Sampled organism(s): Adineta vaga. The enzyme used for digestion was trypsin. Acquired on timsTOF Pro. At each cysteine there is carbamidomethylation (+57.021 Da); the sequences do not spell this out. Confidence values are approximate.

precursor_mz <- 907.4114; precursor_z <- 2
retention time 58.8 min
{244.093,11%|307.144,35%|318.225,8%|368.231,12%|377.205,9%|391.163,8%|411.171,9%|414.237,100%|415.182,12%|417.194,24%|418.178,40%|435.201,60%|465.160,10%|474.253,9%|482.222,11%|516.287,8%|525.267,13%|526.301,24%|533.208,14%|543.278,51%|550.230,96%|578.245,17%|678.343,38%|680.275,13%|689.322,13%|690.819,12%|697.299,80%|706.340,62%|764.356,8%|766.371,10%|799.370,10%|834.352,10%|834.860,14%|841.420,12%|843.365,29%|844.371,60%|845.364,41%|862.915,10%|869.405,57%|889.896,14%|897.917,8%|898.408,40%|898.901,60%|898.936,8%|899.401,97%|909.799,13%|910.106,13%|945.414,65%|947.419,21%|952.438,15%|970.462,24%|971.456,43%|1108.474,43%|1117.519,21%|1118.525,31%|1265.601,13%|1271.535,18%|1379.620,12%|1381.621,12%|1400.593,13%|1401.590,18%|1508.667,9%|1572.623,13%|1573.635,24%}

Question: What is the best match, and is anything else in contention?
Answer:
* KIGDEYYTFFDQCK	99%

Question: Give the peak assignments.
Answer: b4 (414.237) | precursor-NH3^2+i (899.401) | y4 (550.230) | y5 (697.299) | y7 (945.414) | b6 (706.340) | y3 (435.201) | precursor-NH3^2 (898.901) | y6 (844.371) | b7 (869.405) | b5 (543.278) | y8 (1108.474) | y3-NH3 (418.178) | precursor-H2O^2 (898.408) | a6 (678.343) | y2 (307.144) | y13^2 (843.365) | b8 (970.462) | y3-H2O (417.194) | y12+i (1573.635) | b9 (1117.519) | y10+i (1401.590) | y9 (1271.535) | b8-H2O (952.438) | y4-NH3 (533.208) | y13-NH3^2 (834.860) | y10 (1400.593) | b5-H2O (525.267) | y5-NH3 (680.275) | y12 (1572.623) | b6-NH3 (689.322) | internal-IGDE (415.182) | b11 (1379.620) | internal-DQ (244.093) | b13^2 (834.352) | internal-GDEY (465.160) | internal-FDQ (391.163)

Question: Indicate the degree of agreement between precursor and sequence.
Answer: The deviation from the calculated m/z of 907.4087 is +3.0 ppm.